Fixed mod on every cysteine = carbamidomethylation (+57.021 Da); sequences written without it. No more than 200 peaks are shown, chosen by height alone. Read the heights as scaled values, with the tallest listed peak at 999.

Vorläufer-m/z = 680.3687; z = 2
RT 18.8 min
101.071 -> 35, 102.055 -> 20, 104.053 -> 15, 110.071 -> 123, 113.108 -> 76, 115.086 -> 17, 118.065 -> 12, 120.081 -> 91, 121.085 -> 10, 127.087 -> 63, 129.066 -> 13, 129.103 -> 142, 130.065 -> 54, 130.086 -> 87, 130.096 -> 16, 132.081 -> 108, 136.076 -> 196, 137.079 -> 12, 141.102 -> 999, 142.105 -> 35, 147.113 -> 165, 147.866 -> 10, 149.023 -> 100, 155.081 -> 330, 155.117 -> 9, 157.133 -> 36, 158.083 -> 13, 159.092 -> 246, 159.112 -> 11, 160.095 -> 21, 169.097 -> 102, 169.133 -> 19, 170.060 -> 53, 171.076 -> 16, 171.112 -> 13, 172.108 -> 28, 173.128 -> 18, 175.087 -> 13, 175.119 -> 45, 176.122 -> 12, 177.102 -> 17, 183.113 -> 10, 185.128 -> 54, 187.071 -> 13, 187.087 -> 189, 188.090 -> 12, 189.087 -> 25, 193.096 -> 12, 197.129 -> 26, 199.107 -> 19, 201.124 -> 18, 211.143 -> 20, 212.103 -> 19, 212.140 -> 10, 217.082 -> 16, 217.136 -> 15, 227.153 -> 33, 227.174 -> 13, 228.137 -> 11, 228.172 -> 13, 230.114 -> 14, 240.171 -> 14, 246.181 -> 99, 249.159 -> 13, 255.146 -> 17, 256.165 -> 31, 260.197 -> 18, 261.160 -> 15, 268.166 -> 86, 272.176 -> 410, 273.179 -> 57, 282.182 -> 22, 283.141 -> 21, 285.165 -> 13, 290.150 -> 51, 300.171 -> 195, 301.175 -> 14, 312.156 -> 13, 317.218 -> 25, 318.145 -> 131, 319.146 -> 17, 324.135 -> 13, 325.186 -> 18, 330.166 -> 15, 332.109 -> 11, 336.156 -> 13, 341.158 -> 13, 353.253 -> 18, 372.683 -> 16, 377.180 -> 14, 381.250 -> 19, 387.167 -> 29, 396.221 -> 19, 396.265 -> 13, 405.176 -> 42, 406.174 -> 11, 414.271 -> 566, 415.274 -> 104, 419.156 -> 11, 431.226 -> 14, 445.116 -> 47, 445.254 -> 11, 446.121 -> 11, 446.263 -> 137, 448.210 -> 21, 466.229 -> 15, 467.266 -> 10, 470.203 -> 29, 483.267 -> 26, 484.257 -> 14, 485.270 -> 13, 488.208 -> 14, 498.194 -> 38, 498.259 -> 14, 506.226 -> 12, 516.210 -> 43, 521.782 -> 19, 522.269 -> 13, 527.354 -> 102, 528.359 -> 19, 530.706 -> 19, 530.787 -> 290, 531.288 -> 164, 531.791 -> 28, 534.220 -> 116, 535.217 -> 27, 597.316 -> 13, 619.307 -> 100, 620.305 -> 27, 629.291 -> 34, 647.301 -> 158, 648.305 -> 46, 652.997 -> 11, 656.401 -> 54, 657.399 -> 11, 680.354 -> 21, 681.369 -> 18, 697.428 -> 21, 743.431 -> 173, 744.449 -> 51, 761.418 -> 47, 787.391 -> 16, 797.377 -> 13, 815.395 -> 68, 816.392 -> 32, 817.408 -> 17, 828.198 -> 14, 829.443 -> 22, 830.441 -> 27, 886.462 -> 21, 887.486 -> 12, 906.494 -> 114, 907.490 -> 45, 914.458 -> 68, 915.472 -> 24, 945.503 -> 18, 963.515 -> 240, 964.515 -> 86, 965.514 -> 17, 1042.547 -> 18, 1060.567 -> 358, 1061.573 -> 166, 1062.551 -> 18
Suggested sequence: IWPGYSELPAVK
Reliability: 98%
Competing matches: -
Modifications: none | Molecular formula: C66H98N14O17 | Monoisotopic mass: 1358.7234 Da | Cleavages seen: 10 of 11 | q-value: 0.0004 | From protein: Cyclin-dependent kinase 11B (CDK11B, P21127) | Position in protein: 661-672 | Protein's organism: Homo sapiens | Observed mass: 1358.723 Da
Fragment annotation:
| m/z | ion |
|---|---|
| 102.055 | imm(E) |
| 127.087 | PG-CO internal |
| 129.103 | y1-H2O |
| 130.086 | y1-NH3 |
| 136.076 | imm(Y) |
| 137.079 | imm(Y)+i |
| 141.102 | PA-CO internal |
| 142.105 | PA-CO internal+i |
| 147.113 | y1 |
| 155.081 | PG internal |
| 159.092 | imm(W) |
| 160.095 | imm(W)+i |
| 169.097 | PA internal |
| 171.112 | AV internal |
| 189.087 | SE-CO internal |
| 211.143 | LP internal |
| 217.082 | SE internal |
| 228.172 | y2-H2O |
| 246.181 | y2 |
| 268.166 | PAV internal |
| 272.176 | a2 |
| 273.179 | a2+i |
| 282.182 | LPA internal |
| 300.171 | b2 |
| 301.175 | b2+i |
| 312.156 | SEL-H2O internal |
| 317.218 | y3 |
| 318.145 | PGY internal |
| 319.146 | PGY internal+i |
| 330.166 | SEL internal |
| 381.250 | LPAV internal |
| 405.176 | PGYS internal |
| 414.271 | y4 |
| 415.274 | y4+i |
| 521.782 | y10-H2O^2 |
| 522.269 | y10-NH3^2 |
| 527.354 | y5 |
| 528.359 | y5+i |
| 530.787 | y10^2 |
| 531.288 | y10^2+i |
| 531.791 | y10^2+2i |
| 534.220 | PGYSE internal |
| 647.301 | PGYSEL internal |
| 648.305 | PGYSEL internal+i |
| 656.401 | y6 |
| 657.399 | y6+i |
| 743.431 | y7 |
| 906.494 | y8 |
| 907.490 | y8+i |
| 945.503 | y9-H2O |
| 963.515 | y9 |
| 964.515 | y9+i |
| 965.514 | y9+2i |
| 1042.547 | y10-H2O |
| 1060.567 | y10 |
| 1061.573 | y10+i |

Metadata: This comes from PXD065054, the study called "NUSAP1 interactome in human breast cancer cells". This sample is of Homo sapiens origin. Anti-Flag magnetic bead IP from NETN lysate of MDA-MB-231 Flag-NUSAP1 cells (MG132 10 µM, 6 h); SDS-PAGE, in-gel trypsin digestion; nanoLC (EASY-nLC 1000) coupled to Q Exactive Plus; Proteome Discoverer. Experimental condition: strain: MDA-MB-231; material: cell lysate; genotype: stable Flag-NUSAP1 expression; health: triple-negative breast cancer; treatment: MG132; dose: 10 µM; time: 6 h; extract: anti-Flag immunoprecipitation. The proteins were cleaved with trypsin. The method of fragmentation was HCD.